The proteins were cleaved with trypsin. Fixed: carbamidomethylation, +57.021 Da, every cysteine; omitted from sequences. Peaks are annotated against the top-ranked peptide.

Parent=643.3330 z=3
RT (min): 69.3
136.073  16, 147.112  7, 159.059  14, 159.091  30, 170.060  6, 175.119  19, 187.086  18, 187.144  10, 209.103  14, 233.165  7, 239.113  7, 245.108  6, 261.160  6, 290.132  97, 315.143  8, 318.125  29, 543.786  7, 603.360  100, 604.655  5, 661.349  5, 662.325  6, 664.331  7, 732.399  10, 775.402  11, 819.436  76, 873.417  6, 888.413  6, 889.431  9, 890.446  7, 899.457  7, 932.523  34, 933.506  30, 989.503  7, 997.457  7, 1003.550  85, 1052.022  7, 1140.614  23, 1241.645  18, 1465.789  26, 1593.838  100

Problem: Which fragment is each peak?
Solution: 175.119: y1, 603.360: y5, 732.399: y6, 819.436: y7, 932.523: y8, 1003.550: y9, 1140.614: y10, 1241.645: y11, 318.125: b2, 1465.789: y13-NH3, 1593.838: y14-NH3, 890.446: y15-NH3²⁺, 290.132: a2, 209.103: internal HA, 233.165: internal FL-CO, 239.113: internal TH, 261.160: internal FL, 315.143: internal WQ, 159.091: imm W

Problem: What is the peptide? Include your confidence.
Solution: MWQQLTHAISEPFLAR [very high]